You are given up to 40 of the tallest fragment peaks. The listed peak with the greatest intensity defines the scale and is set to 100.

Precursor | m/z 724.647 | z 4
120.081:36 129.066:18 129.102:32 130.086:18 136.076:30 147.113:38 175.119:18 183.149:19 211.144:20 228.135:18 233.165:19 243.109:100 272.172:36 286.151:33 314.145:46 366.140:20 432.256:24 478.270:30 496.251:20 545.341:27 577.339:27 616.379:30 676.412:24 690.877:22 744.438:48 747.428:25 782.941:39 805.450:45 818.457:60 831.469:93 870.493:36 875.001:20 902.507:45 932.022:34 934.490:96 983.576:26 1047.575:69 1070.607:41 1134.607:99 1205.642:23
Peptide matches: {"KRPIVVVQSEDELAAINMASGAALTGVR": "fairly high, 90%"}
Elemental formula: C124H215N37O40S; Bond coverage: 13 of 27; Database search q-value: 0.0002; Measured neutral mass: 2894.559 Da; Order taken from the database: K1-E12, G21-A22, T25-V27
Fragment matches: y1 at 175.119 | y4 at 432.256 | y5 at 545.341 | y6 at 616.379 | b12(2+) at 690.877 | y8 at 744.438 | b13(2+) at 747.428 | b14(2+) at 782.941 | b15(2+) at 818.457 | y9 at 831.469 | b16(2+) at 875.001 | y10 at 902.507 | b17(2+) at 932.022

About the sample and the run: Recorded for this sample: organism: Metallosphaera javensis; material: whole cells; treatment: none (host monoculture). Protease used: trypsin. Fragmentation: HCD; instrument: Orbitrap Exploris 480.